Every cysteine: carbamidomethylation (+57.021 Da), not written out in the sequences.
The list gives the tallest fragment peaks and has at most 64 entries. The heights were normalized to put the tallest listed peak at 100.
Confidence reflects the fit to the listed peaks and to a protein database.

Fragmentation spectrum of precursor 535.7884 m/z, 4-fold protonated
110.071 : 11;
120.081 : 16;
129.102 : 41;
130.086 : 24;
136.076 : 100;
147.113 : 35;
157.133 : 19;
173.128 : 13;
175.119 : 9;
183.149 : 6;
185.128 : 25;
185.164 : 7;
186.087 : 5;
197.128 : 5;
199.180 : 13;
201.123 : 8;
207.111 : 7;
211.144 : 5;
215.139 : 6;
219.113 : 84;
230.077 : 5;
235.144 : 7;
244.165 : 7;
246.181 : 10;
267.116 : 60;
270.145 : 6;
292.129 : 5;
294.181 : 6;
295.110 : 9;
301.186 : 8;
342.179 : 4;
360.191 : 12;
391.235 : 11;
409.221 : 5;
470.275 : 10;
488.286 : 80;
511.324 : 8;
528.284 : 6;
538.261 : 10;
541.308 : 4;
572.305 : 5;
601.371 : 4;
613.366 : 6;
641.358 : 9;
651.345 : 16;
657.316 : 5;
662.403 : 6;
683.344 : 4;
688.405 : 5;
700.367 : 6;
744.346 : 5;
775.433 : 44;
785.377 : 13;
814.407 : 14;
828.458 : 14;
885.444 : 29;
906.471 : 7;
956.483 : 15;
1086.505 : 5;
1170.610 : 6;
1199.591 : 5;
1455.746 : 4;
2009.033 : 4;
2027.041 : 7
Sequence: LLREEESLDNIKQYYVK
Certainty: 99%
Theoretical neutral mass: 2139.1212 Da; Intensity explained: 32%; Bonds covered: 9 of 16; Neutral mass: 2139.124 Da
Identified fragments: 129.102 is y1-H2O, 130.086 is y1-NH3, 136.076 is imm Y, 147.113 is y1, 199.180 is a2, 246.181 is y2, 391.235 is y3-H2O, 528.284 is int. LREE, 572.305 is y4, 613.366 is a5, 641.358 is b5, 683.344 is y5-NH3, 700.367 is y5, 828.458 is y6, 1170.610 is y9, 1199.591 is b10, 2009.033 is y16-H2O, 2027.041 is y16

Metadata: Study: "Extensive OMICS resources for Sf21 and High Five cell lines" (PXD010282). The study covers Spodoptera frugiperda and Trichoplusia ni. Experimental condition: strain: Sf21; material: cells; extract: tryptic peptides, high pH reversed-phase prefractionated; method: MaxQuant Andromeda peak list, HCD FTMS. The digestion used trypsin. Fragments with a clear isotope pattern were recalculated as singly charged ions.